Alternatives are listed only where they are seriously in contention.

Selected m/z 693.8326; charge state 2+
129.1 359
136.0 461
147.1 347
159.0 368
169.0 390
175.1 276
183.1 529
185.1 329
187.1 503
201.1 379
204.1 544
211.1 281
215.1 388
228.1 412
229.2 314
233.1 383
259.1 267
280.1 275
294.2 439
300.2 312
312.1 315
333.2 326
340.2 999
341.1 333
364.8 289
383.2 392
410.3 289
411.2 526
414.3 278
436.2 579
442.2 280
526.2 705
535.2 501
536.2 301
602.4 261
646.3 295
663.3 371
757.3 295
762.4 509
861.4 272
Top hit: [Ammonia-loss]-QDLADVVQVCEGK
Confidence: 99%
Could also be: n/a
Modifications: ammonia loss on the N-terminus | Theoretical neutral mass: 1385.6497 Da | Precursor mass error: +0.7 ppm | Intensity explained: 45% | Protein match: Cytoplasmic dynein 1 heavy chain 1 (Dync1h1, Q9JHU4) | Residues: 4427-4439 | Observed mass: 1385.651 Da
Peak labels:
* 129.1 = y1-H2O
* 147.1 = y1
* 204.1 = y2
* 312.1 = a3
* 333.2 = y3
* 340.2 = b3
* 383.2 = a4
* 411.2 = b4
* 436.2 = y4
* 526.2 = b5
* 535.2 = y5
* 646.3 = y6-NH3
* 663.3 = y6
* 762.4 = y7
* 861.4 = y8

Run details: The sample was sourced from Mus musculus. These spectra were measured on Orbitrap Fusion Lumos. Fragment masses are of low resolution, good to about 0.5 m/z.